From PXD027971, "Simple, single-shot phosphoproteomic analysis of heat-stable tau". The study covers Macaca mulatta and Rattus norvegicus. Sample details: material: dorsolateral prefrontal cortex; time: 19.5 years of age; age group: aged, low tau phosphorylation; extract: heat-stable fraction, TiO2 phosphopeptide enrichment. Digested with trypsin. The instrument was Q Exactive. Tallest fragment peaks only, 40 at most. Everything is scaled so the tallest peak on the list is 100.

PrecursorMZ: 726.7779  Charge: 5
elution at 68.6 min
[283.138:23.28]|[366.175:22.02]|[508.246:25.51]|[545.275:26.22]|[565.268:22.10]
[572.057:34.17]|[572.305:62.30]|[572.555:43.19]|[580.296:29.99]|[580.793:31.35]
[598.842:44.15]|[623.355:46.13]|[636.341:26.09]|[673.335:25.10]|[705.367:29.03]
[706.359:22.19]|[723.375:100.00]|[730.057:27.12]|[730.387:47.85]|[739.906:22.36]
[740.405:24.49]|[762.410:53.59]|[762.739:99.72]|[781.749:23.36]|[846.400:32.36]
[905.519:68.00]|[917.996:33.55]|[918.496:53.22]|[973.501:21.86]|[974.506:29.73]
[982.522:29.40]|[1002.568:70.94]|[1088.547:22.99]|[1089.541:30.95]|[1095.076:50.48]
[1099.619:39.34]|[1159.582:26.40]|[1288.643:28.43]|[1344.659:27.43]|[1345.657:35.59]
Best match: KPQGPQSPPGNAQGPPQQGGN(+0.98)KPQGPPPPGKPQGPPK
Assignment confidence: uncertain, 40%
Not ruled out: KPQGPQSPPGNAQGPPQQ(+0.98)GGNKPQGPPPPGKPQGPPK, outside chance, 20%; KPQGPQSPPGNAQGPPQQGGNKPQ(+0.98)GPPPPGKPQGPPK, outside chance, 15%; none of these, outside chance, 25%
The peaks do not settle the modification site.
Fragment ions (first sequence): 283.138 -> int(PQG); 366.175 -> int(PPGN); 565.268 -> int(PPGNAQ); 580.296 -> b12 2+; 580.793 -> b12 2+ iso1; 598.842 -> y12 2+; 623.355 -> y6; 636.341 -> b6; 705.367 -> b7-H2O; 706.359 -> b7-NH3; 723.375 -> b7; 730.387 -> y22 3+; 739.906 -> y15 2+; 740.405 -> y15 2+ iso1; 762.739 -> y23 3+; 781.749 -> y24 3+; 905.519 -> y9; 918.496 -> y19 2+; 974.506 -> b10; 982.522 -> y20 2+; 1002.568 -> y10; 1088.547 -> b11; 1089.541 -> b11 iso1; 1095.076 -> y22 2+; 1099.619 -> y11; 1159.582 -> b12; 1344.659 -> b14; 1345.657 -> b14 iso1